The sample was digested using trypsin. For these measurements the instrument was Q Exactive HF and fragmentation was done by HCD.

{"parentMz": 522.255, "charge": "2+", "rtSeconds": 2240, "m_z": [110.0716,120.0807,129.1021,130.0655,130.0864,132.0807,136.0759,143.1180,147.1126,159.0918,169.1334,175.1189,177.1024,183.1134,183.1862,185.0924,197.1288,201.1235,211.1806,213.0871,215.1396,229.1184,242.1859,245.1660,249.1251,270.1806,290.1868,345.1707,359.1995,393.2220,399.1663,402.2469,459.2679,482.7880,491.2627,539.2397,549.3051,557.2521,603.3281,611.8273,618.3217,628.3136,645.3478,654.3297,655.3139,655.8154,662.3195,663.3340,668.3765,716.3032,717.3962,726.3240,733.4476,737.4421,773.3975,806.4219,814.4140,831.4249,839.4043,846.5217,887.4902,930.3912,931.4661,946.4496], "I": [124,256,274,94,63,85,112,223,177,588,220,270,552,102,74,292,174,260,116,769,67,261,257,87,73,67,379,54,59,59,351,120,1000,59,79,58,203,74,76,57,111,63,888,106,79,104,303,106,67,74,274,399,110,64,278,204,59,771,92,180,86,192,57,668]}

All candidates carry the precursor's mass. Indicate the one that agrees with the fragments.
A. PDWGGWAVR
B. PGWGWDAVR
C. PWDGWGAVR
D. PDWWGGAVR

D

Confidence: 0.99
Marked peaks: [(459.2679, "y_5"), (645.3478, "y_6"), (831.4249, "y_7"), (213.0871, "b_2"), (946.4496, "y_8"), (159.0918, "imm. W"), (399.1663, "b_3"), (185.0924, "a_2"), (175.1189, "y_1"), (402.2469, "y_4")]